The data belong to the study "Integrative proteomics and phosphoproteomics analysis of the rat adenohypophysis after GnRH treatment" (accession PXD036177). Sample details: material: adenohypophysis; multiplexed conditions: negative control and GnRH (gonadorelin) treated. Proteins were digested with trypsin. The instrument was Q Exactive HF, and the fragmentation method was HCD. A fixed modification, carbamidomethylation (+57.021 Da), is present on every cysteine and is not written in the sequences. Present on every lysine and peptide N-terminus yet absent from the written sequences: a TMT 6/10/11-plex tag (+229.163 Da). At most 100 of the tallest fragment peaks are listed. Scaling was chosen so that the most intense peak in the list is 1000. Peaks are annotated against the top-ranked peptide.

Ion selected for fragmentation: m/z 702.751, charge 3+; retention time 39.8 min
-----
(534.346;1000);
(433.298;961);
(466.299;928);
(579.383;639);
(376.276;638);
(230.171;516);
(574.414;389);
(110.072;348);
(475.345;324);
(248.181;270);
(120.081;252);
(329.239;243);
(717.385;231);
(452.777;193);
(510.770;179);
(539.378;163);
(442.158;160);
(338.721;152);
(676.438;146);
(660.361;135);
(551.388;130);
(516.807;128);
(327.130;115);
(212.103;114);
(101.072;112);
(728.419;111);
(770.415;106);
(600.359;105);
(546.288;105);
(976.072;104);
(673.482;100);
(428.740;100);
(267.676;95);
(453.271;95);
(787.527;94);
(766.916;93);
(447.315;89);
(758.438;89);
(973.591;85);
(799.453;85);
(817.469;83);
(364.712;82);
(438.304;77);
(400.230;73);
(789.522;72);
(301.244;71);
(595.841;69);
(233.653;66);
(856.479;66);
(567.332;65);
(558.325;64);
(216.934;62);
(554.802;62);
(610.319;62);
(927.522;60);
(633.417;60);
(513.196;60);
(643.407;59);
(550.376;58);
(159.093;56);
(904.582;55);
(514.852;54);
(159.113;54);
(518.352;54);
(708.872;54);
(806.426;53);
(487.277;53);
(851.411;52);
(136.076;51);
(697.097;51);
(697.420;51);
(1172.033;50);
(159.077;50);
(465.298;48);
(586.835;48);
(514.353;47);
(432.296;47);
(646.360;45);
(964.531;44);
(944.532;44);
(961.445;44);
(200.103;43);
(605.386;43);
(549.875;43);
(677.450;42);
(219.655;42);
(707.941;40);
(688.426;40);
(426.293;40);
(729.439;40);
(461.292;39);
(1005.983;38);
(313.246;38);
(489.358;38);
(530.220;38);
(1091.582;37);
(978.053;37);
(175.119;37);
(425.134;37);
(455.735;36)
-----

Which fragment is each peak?
y1 +K at 376.276; y2 +V at 475.345; y3 +V at 574.414; y4 +V at 673.482; y5 +N at 787.527; y7 +GE at 973.591; b2 +PV at 426.293; b3 +I at 539.378; b4 +H at 676.438; b4++ at 338.721; b5 +I at 789.522; b6++ +D at 452.777; b7++ +Q at 516.807; b8++ +T at 567.332; b9++ +G at 595.841; b10++ +E at 660.361; b11++ +N at 717.385; b12++ +V at 766.916; b8-H2O++ at 558.325; b9-H2O++ at 586.835; b11-NH3++ at 708.872; immonium Q at 101.072; immonium H at 110.072; tag ion at 230.171

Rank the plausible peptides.
PVIHIDQTGENVVVK [firm]

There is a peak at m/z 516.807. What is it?
m/z 516.807 is due to b7++, that is, the first 7 residues (PVIHIDQ), charge 2+.